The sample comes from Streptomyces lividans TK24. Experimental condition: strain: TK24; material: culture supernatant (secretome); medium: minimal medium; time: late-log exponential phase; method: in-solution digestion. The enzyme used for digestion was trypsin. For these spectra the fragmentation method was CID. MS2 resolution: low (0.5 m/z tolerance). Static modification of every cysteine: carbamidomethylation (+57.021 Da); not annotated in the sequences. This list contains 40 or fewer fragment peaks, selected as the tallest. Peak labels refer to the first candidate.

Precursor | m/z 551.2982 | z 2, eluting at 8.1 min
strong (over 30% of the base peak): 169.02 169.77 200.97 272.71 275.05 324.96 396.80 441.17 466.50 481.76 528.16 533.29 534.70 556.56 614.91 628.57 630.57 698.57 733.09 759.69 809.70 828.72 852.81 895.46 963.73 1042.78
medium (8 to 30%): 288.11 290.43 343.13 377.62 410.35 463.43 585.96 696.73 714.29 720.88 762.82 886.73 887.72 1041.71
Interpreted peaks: {"y8": 759.69, "b4": 343.13, "b7": 556.56, "b9": 698.57}
Top candidate: AAAEAAAAAEKK (0.85)
Theoretical neutral mass: 1100.5826 Da; Organism: Streptomyces lividans